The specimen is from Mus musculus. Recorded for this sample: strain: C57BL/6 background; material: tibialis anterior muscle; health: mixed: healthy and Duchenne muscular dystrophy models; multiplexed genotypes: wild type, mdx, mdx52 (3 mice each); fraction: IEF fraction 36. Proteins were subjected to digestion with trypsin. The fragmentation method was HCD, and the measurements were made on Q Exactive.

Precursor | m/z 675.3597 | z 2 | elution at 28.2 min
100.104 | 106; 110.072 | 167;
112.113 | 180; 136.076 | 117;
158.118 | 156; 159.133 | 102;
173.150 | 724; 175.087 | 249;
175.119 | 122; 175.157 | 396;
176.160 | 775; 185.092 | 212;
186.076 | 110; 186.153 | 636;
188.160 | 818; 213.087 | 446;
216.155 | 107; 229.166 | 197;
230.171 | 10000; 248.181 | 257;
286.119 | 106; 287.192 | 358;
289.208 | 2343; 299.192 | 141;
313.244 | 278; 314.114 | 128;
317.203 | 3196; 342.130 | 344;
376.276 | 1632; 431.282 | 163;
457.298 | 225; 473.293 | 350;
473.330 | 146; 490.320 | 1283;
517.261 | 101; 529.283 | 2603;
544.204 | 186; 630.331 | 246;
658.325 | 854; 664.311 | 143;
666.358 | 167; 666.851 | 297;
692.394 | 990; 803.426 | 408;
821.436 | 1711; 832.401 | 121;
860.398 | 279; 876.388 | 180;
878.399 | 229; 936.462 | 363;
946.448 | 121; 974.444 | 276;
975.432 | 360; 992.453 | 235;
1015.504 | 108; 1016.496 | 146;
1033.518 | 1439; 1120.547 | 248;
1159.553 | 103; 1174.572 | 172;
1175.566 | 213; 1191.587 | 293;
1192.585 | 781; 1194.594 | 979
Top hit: [TMT6plex]-SPDEW[Oxidation]NK[TMT6plex] [probable, 90%]
Elemental formula: C54[13C]8H94N12[15N]2O19 | Calculated mass: 1348.7029 Da | Matched intensity: 74% | Backbone bonds with an ion: 6 of 6 | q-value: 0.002 | From protein: AMP deaminase 1 (Ampd1, Q3V1D3) | Location: 430-436 | Observed mass: 1348.705 Da | Order not shown by the fragments: none
Ion assignments: y1 at 376.276, y2 at 490.320, y3 at 692.394, y4 at 821.436, y5 at 936.462, y6 at 1033.518, y6++ at 517.261, b1 at 317.203, b3 at 529.283, b4 at 658.325, b5 at 860.398, b6 at 974.444, y2-NH3 at 473.293, y4-H2O at 803.426, y6-H2O at 1015.504, y6-NH3 at 1016.496, a1 at 289.208, a4 at 630.331, a5 at 832.401, a6 at 946.448, prec-H2O++ at 666.358, prec-NH3++ at 666.851, int(PD-CO) at 185.092, int(PD) at 213.087, int(PDE) at 342.130, int(PDEW[Oxidation]) at 544.204, cleaved tag at 230.171